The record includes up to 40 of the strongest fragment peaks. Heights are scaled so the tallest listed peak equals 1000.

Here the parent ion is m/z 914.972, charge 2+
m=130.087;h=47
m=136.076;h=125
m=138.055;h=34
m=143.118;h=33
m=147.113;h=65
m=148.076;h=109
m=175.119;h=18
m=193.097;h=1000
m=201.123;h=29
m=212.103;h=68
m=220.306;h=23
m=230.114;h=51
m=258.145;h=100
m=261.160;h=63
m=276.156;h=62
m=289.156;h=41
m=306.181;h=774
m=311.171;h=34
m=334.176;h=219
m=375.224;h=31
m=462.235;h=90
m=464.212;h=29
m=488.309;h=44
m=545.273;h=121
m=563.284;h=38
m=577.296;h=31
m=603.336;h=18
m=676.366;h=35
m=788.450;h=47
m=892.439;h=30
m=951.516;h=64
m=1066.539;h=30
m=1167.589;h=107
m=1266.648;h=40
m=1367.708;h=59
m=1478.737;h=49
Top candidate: (+57.02)-YLQTVTDYGKDLVEK [70%]
Precursor neutral mass: 1827.929 Da
Matched peaks:
y1-NH3: 130.087
immonium Y: 136.076
y1: 147.113
a1: 193.097
int. TV: 201.123
int. QT-H2O: 212.103
int. QT: 230.114
y2-H2O: 258.145
y2: 276.156
a2: 306.181
b2: 334.176
y3: 375.224
b3: 462.235
int. DYGK: 464.212
y4: 488.309
b4-H2O: 545.273
b4: 563.284
y5: 603.336
y7: 788.450
y8: 951.516
y9: 1066.539
y10: 1167.589
y12: 1367.708
y13-NH3: 1478.737

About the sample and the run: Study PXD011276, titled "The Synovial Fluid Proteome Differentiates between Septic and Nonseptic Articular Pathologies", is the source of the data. Source organism: Equus caballus. Experimental condition: material: synovial fluid; health: osteochondrosis; extract: ProteoMiner low-abundance protein enrichment, on-bead tryptic digest. The protease used was trypsin. These spectra were measured on Q Exactive.